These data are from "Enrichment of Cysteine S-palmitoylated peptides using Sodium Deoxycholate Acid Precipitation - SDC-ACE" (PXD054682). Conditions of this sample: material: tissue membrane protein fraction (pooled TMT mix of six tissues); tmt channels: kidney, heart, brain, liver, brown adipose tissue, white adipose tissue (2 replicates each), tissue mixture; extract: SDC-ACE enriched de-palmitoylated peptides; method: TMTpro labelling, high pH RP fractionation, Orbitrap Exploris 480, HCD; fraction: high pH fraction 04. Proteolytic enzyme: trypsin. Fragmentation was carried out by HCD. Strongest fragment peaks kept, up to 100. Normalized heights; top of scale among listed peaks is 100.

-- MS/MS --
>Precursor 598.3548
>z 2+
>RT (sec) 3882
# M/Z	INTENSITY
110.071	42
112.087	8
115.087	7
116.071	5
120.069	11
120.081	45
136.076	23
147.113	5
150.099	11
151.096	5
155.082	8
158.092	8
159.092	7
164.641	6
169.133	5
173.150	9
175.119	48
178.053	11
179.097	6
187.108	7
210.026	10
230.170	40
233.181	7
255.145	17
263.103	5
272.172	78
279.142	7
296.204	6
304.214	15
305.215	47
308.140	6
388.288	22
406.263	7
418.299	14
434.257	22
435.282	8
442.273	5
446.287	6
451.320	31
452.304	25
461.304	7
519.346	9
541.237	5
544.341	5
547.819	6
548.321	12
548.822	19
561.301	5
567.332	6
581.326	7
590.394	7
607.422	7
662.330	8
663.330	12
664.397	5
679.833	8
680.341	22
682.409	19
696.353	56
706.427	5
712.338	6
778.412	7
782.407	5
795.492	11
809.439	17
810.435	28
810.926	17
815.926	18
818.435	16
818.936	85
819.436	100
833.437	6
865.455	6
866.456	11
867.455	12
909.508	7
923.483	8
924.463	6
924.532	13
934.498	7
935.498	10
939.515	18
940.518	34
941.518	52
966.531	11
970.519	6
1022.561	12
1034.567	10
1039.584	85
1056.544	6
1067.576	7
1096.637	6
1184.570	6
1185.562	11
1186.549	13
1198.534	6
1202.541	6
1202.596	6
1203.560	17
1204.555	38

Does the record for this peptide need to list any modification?
Yes, as follows: a TMTpro tag on the N-terminus.

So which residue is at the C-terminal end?
That is arginine (R).

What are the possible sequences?
[TMTpro]-LTYIEPR
Confidence in the match: 0.95
Other contenders: n/a

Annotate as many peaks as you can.
- 175.119: y1
- 272.172: y2
- 778.412: y6
- 418.299: b1
- 519.346: b2
- 682.409: b3
- 795.492: b4
- 924.532: b5
- 158.092: y1-NH3
- 255.145: y2-NH3
- 664.397: b3-H2O
- 112.087: imm(R-NH3)
- 136.076: imm(Y)
- 305.215: intact tag